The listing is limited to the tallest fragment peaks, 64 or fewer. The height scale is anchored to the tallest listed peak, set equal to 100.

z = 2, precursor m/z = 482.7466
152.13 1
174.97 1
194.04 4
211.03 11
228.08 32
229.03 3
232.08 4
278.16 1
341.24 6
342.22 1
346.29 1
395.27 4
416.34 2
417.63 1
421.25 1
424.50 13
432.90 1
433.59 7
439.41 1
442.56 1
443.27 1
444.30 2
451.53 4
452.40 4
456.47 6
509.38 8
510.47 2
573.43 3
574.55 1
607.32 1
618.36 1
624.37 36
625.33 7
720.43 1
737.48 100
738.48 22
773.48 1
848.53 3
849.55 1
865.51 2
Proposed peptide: VQIDNYGR (almost certain)
Modifications: none
Monoisotopic mass: 963.4774 Da
Precursor mass error: +1.3 ppm
Explained intensity: 86%
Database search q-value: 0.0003
Observed mass: 963.479 Da
Matched peaks: 211.03: b2-NH3; 228.08: b2; 232.08: y2; 341.24: b3; 395.27: y3; 424.50: y7-H2O 2+; 433.59: y7 2+; 456.47: b4; 509.38: y4; 510.47: y4 13C; 624.37: y5; 625.33: y5 13C; 737.48: y6; 738.48: y6 13C; 848.53: y7-NH3; 849.55: y7-NH3 13C; 865.51: y7

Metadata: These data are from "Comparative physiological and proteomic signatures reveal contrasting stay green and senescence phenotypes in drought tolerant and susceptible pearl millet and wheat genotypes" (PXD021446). Species listed for the study: Triticum aestivum and [Pennisetum] glaucum subsp. monodii. Recorded for this sample: extract: total protein, SDS-PAGE pre-fractionated, in-gel tryptic digest. Proteolysis: trypsin. The spectra come from LTQ Orbitrap Elite, and fragmentation was by CID. Fragment m/z values are accurate only to about 0.5.